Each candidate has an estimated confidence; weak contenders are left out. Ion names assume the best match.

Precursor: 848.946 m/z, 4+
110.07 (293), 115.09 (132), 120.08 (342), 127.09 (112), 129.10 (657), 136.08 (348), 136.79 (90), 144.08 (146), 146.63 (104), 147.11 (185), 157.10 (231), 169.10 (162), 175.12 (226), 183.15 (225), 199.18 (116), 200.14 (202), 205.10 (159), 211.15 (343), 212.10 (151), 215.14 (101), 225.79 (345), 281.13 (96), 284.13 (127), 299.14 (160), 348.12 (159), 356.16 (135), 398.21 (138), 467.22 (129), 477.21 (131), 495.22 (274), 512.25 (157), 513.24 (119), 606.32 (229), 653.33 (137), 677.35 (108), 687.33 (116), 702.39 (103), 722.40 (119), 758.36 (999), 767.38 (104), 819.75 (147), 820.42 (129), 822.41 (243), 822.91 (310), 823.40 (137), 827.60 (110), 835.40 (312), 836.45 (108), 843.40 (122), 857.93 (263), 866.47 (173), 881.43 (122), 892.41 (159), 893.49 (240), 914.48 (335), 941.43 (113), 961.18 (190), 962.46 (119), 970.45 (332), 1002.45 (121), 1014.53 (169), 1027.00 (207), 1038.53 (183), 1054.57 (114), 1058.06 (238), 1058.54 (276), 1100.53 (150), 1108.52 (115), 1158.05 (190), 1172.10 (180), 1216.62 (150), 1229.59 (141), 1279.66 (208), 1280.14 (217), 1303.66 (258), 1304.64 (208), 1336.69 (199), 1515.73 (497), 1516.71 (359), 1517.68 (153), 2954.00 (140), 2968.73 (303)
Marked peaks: 175.12 is y1 +R, 606.32 is y6, 866.47 is y8 +FL, 1038.53 is y10 +GD, 1303.66 is y13 +GAH, 1515.73 is y15 +PN(+0.98), 758.36 is y15(2+), 822.41 is y16(2+) +K, 857.93 is y17(2+) +A, 914.48 is y18(2+) +I, 1014.53 is y20(2+) +TV, 1058.06 is y21(2+) +S, 819.75 is y25(3+), 1279.66 is y26(2+) +T, 961.18 is y29(3+) +PLL, 157.10 is b2 +VG, 398.21 is b5 +GPS, 512.25 is b6 +N, 722.40 is b8 +PL, 702.39 is y7-17, 1229.59 is y12-17, 495.22 is b6-17, 129.10 is a2, 183.15 is int(PL-28), 200.14 is int(AK), 211.15 is int(PL), 212.10 is int(NP), 215.14 is int(LT), 281.13 is int(PSN-18), 299.14 is int(PSN), 356.16 is int(GPSN), 110.07 is H immonium, 120.08 is F immonium, 822.91 is y16(2+) 13C
Best hit: VGGPSNPLLTDGGLSTVIAKPN(+0.98)GAHGDFLSSSLGR, probability 0.90
PTMs: deamidation on N22
Bonds covered: 17 of 34
Measured neutral mass: 3391.755 Da

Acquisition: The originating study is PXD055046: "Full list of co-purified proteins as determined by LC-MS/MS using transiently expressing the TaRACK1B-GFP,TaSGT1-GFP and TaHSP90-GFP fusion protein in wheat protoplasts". Species of origin: Triticum aestivum. GFP-tagged wheat proteins TaRACK1B, TaSGT1 and TaHSP90 were transiently expressed in wheat protoplasts and immunoprecipitated to identify their co-purifying interacting proteins by LC-MS/MS. Each run holds the pull-down of one bait protein. Sample conditions: material: protoplasts; genotype: transient expression of TaSGT1-GFP; treatment: bait TaSGT1-GFP; time: 16 h after transfection; extract: immunoprecipitation eluate. Protein digestion was performed with trypsin. Fragmentation used: HCD.